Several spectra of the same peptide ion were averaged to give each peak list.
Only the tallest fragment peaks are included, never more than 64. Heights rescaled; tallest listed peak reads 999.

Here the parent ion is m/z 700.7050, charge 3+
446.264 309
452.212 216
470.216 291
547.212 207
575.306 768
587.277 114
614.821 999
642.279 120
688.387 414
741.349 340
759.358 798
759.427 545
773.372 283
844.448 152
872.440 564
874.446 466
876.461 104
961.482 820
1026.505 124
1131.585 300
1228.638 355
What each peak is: 446.264 -> y4 | 470.216 -> internal-PGISD | 575.306 -> y5 | 587.277 -> b6 | 614.821 -> y12^2 | 688.387 -> y6 | 741.349 -> b8-18 | 759.358 -> b8 | 759.427 -> y7 | 844.448 -> a9 | 872.440 -> b9 | 874.446 -> y8 | 961.482 -> y9 | 1026.505 -> b11 | 1131.585 -> y11 | 1228.638 -> y12
ID: VIGGEMTAIPGISDAIEGTIR
Conf.: 0.99
Cleavages seen: 11 of 20; Residues whose order the peaks leave open: V1-M6, T7-A8, G18-R21

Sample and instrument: The sample was obtained from Zea mays. Fragmented using CID.